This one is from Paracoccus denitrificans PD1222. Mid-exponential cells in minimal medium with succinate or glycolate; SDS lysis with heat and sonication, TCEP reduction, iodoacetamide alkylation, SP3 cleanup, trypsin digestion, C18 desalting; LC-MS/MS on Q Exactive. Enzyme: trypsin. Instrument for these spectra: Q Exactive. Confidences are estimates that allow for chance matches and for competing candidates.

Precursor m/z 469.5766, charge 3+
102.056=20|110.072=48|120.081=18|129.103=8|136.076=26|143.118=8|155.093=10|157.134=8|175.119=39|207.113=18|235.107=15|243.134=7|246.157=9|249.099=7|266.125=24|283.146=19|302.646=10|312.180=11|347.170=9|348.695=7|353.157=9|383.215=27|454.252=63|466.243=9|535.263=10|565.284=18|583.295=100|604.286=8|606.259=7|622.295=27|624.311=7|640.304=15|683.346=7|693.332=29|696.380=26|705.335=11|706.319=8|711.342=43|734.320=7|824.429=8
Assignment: HQSLSSAIEAAHR (firm)
PTMs: none; Elemental formula: C58H95N21O20; Precursor error: +1.2 ppm; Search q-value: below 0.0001; Protein match: DUF465 domain-containing protein (Pden_2028, A1B3M6); Protein's organism: Paracoccus denitrificans; Residues whose order the peaks leave open: H1-Q2
Identified fragments: {"102.056": "imm. E", "110.072": "imm. H", "175.119": "y1", "243.134": "internal IE", "249.099": "b2-NH3", "266.125": "b2", "283.146": "y5-H2O++", "312.180": "y2", "347.170": "b7-H2O++", "348.695": "y6++", "353.157": "b3", "383.215": "y3", "454.252": "y4", "466.243": "b4", "535.263": "b5-H2O", "565.284": "y5-H2O", "583.295": "y5", "622.295": "b6-H2O", "640.304": "b6", "683.346": "a7", "693.332": "b7-H2O", "696.380": "y6", "711.342": "b7", "824.429": "b8"}